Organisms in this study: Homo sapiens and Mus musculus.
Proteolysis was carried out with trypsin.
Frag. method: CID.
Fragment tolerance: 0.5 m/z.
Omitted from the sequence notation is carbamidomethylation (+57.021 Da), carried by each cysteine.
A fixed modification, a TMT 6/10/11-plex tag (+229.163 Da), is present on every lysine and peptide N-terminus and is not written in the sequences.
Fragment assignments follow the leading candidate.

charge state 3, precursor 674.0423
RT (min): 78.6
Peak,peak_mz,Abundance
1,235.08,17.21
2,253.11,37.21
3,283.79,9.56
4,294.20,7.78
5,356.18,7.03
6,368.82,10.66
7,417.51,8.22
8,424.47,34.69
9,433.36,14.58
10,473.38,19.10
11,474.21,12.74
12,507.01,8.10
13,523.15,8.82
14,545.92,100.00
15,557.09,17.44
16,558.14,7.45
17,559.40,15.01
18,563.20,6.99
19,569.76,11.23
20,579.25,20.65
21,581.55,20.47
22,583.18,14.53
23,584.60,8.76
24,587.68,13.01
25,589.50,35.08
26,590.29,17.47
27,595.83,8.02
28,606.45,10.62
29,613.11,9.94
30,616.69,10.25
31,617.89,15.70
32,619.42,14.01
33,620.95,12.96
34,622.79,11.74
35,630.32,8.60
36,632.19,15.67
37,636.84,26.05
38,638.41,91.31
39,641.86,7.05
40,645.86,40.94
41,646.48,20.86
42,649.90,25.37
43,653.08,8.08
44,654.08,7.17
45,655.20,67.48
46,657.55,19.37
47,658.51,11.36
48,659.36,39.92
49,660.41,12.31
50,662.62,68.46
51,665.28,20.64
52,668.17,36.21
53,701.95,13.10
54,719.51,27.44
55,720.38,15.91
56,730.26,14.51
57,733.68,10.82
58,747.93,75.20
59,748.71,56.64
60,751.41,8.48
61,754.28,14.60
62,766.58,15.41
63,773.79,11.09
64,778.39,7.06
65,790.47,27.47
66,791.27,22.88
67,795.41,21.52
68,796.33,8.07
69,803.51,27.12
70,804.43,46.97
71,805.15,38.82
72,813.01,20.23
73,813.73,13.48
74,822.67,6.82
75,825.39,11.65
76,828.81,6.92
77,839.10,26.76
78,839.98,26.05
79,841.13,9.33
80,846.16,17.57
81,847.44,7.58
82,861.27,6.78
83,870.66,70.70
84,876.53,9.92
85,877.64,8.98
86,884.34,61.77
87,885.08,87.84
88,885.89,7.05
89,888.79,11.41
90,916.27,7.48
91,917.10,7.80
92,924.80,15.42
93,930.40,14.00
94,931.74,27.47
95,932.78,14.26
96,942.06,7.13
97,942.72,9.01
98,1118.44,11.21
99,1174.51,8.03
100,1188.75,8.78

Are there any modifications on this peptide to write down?
Modifications to report: none.

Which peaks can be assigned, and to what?
y2-H2O	235.08
y2	253.11
b1++	294.20
b3++	424.47
y9++	523.15
b5++	545.92
a1	559.40
y5	583.18
b6++	589.50
b7++	645.86
precursor-H2O+++	668.17
b8++	719.51
y6	730.26
b9++	747.93
b10++	804.43
b3	847.44
b11++	884.34
y8	930.40

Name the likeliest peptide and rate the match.
KFIQDSIFGLCPH (99%)

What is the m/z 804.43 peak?
For m/z 804.43, the assignment is b10++: the first 10 residues (KFIQDSIFGL), charge 2+.